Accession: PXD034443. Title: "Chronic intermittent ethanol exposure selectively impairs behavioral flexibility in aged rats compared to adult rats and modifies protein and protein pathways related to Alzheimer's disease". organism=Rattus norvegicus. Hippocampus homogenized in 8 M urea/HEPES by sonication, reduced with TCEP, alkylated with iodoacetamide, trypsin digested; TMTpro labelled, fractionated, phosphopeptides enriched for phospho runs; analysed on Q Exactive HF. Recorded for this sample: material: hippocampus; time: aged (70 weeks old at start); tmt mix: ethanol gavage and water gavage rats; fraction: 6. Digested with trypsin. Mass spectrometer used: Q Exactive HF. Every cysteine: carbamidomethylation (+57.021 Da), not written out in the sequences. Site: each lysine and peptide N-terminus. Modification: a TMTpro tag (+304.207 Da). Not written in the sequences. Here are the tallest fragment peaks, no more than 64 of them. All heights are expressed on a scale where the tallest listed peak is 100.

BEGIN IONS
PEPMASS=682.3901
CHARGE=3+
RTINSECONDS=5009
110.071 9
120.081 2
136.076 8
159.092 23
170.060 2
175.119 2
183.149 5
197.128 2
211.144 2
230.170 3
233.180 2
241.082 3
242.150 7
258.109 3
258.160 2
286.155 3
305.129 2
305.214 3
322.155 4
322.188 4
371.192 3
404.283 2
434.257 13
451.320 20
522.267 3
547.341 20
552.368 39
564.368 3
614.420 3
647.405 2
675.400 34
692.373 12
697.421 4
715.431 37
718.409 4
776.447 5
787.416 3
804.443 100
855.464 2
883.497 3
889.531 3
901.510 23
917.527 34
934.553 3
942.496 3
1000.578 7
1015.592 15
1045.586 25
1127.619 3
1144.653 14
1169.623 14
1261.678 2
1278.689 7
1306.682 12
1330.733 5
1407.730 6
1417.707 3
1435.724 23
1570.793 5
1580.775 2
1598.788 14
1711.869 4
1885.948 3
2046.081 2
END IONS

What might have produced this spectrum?
- EIQELQVWYTK 0.99

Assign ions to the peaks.
804.443 [b4], 552.368 [y2], 715.431 [y3], 917.527 [b5], 675.400 [b3], 1045.586 [b6], 159.092 [Imm-W], 901.510 [y4], 547.341 [b2], 451.320 [y1], 1144.653 [b7], 434.257 [b1], 136.076 [Imm-Y], 242.150 [internal IQ], 1000.578 [y5], 1330.733 [b8], 776.447 [a4], 697.421 [y3-H2O], 305.214 [cleaved tag], 1127.619 [b7-NH3], 286.155 [internal VW], 787.416 [b4-NH3], 258.109 [internal QE], 883.497 [y4-H2O], 889.531 [a5], 371.192 [internal IQE], 258.160 [internal VW-CO], 647.405 [a3]
Likely interfering peptide: IANDHSLNHEYLPILGLAEFR (4+, m/z 682.37): 175.119 [y1], 322.188 [y2], 522.267 [y4], 692.373 [y6], 718.409 [b4], 855.464 [b5], 942.496 [b6], 1015.592 [y9], 1169.623 [b8], 1306.682 [b9], 1435.724 [b10], 1598.788 [b11], 1711.869 [b12]